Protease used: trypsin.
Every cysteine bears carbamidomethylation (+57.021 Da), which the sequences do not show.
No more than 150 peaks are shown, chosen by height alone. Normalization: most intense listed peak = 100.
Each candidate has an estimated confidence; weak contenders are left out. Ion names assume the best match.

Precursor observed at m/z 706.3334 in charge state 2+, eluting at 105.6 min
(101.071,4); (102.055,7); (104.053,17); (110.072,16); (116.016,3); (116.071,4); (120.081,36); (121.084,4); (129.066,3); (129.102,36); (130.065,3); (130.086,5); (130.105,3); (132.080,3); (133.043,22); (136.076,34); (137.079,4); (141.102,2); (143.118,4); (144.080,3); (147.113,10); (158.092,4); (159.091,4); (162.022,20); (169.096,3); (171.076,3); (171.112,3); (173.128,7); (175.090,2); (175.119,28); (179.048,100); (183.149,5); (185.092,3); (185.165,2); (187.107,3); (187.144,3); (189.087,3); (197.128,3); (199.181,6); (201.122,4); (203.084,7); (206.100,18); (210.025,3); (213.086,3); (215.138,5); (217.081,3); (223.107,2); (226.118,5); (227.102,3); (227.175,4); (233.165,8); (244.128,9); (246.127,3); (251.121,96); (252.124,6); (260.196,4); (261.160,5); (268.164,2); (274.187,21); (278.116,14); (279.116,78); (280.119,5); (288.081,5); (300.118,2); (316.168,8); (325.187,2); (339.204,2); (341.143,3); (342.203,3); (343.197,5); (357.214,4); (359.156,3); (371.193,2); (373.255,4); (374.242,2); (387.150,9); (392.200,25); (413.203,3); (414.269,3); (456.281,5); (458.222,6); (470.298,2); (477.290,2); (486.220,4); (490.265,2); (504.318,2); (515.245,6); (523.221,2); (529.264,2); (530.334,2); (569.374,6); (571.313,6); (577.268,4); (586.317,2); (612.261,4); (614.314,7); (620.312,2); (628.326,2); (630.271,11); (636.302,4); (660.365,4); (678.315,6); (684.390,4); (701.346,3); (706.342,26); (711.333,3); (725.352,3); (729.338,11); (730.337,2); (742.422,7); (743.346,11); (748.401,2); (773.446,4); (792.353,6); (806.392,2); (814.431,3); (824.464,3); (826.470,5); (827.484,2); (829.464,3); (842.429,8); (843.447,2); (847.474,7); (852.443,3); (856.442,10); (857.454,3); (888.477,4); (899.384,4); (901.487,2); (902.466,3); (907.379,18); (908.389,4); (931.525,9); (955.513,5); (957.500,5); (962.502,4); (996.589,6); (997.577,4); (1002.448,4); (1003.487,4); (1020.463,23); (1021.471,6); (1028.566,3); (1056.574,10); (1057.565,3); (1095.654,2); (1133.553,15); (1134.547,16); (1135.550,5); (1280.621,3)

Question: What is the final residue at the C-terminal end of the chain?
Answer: Cysteine (C).

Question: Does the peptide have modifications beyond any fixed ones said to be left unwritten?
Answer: No modifications to list.

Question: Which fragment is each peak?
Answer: 179.048 is y1, 278.116 is y2, 792.353 is y7, 907.379 is y8, 1020.463 is y9, 1133.553 is y10, 1280.621 is y11, 279.116 is b2, 392.200 is b3, 620.312 is b5, 748.401 is b6, 847.474 is b7, 962.502 is b8, 1134.547 is b10, 1002.448 is y9-H2O, 829.464 is b7-H2O, 251.121 is a2, 199.181 is internal II-CO, 227.175 is internal II, 233.165 is internal FI-CO, 244.128 is internal DK, 261.160 is internal FI, 288.081 is internal DGD, 342.203 is internal IID, 343.197 is internal DKV, 357.214 is internal IDK, 374.242 is internal FII, 387.150 is internal VDGD, 456.281 is internal IDKV, 458.222 is internal DKVD, 470.298 is internal IIDK, 104.053 is imm(M), 120.081 is imm(F), 133.043 is imm(C(cam)), 121.084 is imm(F) isotope, 252.124 is a2 isotope, 280.119 is b2 isotope, 908.389 is y8 isotope, 1021.471 is y9 isotope, 1135.550 is b10 isotope

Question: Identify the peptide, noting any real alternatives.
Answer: MFIIDKVDGDVC
Estimated probability: 0.99

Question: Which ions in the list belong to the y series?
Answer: y1, y2, y7, y8, y9, y10 and y11.

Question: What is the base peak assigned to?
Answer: The peak at m/z 179.048 belongs to y1, i.e. the last residue (C), charge 1+.

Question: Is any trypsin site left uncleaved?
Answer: 1 left uncut: after K6.